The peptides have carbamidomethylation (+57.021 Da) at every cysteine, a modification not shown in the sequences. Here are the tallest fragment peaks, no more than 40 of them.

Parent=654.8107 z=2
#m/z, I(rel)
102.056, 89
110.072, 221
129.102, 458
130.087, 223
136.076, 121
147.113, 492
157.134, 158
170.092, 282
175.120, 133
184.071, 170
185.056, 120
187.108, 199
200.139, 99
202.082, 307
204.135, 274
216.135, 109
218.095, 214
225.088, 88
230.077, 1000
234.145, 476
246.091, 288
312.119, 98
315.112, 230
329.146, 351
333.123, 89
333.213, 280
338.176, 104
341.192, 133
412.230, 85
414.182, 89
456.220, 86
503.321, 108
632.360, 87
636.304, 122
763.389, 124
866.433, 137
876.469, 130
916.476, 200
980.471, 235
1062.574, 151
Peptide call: NDVNSM(+15.99)EGIVSK
Reliability: confident, 99%
Also possible: nothing close
Backbone bonds with an ion: 8 of 11 | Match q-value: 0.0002 | Protein match: 26S proteasome non-ATPase regulatory subunit 13 (rpn-9, Q22253) | Protein positions: 367-378 | Neutral mass: 1307.607 Da | Order not shown by the fragments: N1-D2, S5-M6, G8-I9
Peak annotations:
b2: 230.077
y1: 147.113
y2: 234.145
y1-H2O: 129.102
b3: 329.146
a2: 202.082
y3: 333.213
y9: 980.471
y1-NH3: 130.087
y9-CH4SO: 916.476
internal VS: 187.108
y8: 866.433
y2-H2O: 216.135
y5: 503.321
b3-NH3: 312.119
E immonium: 102.056
y6: 632.360

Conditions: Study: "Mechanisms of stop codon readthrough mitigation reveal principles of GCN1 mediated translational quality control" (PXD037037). The study covers Caenorhabditis elegans and Homo sapiens. Proteins were proteolysed with trypsin. Instrument: Q Exactive HF (fragmentation by HCD).